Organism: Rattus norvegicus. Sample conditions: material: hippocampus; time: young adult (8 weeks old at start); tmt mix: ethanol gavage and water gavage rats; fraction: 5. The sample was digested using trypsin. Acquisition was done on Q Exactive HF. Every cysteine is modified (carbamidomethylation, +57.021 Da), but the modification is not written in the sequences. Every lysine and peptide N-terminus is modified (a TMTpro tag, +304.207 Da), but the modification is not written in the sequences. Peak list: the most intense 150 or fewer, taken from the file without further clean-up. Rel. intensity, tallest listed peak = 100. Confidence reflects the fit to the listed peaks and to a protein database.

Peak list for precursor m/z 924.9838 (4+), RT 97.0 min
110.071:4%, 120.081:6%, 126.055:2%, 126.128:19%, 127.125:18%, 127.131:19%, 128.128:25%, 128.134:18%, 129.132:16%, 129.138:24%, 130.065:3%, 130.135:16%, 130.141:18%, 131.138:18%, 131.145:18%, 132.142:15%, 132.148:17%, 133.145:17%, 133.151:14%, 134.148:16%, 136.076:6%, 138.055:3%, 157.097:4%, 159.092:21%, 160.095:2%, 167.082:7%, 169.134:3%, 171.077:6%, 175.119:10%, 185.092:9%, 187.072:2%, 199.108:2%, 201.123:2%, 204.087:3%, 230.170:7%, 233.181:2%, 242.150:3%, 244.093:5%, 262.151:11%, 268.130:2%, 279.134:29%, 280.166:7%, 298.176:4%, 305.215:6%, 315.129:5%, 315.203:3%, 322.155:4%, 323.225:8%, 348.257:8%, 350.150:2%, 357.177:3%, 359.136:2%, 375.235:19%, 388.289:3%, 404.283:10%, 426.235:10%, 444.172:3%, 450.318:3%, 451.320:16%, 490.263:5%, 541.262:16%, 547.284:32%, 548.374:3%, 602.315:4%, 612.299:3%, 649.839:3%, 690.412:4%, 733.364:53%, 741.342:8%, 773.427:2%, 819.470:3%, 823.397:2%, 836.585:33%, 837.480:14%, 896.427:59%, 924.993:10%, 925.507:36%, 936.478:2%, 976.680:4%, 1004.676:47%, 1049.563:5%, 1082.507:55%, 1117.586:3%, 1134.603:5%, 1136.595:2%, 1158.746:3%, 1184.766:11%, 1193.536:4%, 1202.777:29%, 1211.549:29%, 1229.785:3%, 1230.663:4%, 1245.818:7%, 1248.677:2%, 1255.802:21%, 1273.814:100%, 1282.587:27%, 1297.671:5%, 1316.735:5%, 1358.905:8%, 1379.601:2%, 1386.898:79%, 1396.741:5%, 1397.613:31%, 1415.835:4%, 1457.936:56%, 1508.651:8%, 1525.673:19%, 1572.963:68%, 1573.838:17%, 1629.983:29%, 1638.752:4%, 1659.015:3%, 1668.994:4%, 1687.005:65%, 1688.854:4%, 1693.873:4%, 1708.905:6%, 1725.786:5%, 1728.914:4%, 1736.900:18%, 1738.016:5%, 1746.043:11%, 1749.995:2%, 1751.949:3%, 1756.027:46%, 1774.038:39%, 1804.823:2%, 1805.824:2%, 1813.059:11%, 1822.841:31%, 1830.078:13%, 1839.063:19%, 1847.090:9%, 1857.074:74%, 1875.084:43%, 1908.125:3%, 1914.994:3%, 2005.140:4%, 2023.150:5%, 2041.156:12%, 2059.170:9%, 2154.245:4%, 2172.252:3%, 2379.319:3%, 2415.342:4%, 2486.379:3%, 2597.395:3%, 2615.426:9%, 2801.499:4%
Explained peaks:
175.119: y1
262.151: y2
375.235: y3
490.263: y4
547.284: y5
733.364: y6
896.427: y7
1082.507: y8
1211.549: y9
1282.587: y10
1397.613: y11
1525.673: y12
1638.752: y13
1725.786: y14
1822.841: y15
404.283: b1
836.585: b2
1004.676: b4
1202.777: b6
1273.814: b7
1386.898: b8
1457.936: b9
1572.963: b10
1629.983: b11
1687.005: b12
1774.038: b13
1875.084: b14
2059.170: b16
2172.252: b17
2415.342: b19
2486.379: b20
2615.426: b21
2801.499: b22
1193.536: y9-H2O
1379.601: y11-H2O
1508.651: y12-NH3
1804.823: y15-H2O
1184.766: b6-H2O
1255.802: b7-H2O
1668.994: b12-H2O
1756.027: b13-H2O
1857.074: b14-H2O
2041.156: b16-H2O
2154.245: b17-H2O
2597.395: b21-H2O
976.680: a4
1245.818: a7
1358.905: a8
1659.015: a12
1746.043: a13
1847.090: a14
157.097: PS-CO internal
167.082: PS-H2O internal
185.092: PS internal
187.072: AN[+0.9840] internal
199.108: PT internal
201.123: SL internal
242.150: LQ internal
244.093: QD internal
280.166: PSL-H2O internal
298.176: PSL internal
315.129: QDA internal
322.155: WY-CO internal
350.150: WY internal
357.177: LQD internal
359.136: WGD internal
426.235: PSLQ internal
444.172: QDAE internal
541.262: PSLQD internal
612.299: PSLQDA internal
136.076: immonium Y
159.092: immonium W
305.215: whole tag
126.128: reporter
127.125: reporter
127.131: reporter
128.128: reporter
128.134: reporter
129.132: reporter
129.138: reporter
130.135: reporter
130.141: reporter
131.138: reporter
131.145: reporter
132.142: reporter
132.148: reporter
133.145: reporter
133.151: reporter
134.148: reporter
160.095: immonium W iso1
1805.824: y15-H2O iso1
Best hit: VKPAPTALAN[+0.9840]GGSTPSLQDAEWYWGDISR (98%)
PTMs: deamidation on N10 | Monoisotopic mass: 3695.9081 Da | Bonds covered: 26 of 28 | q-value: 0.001 | Taxon: Rattus norvegicus | Precursor neutral mass: 3695.906 Da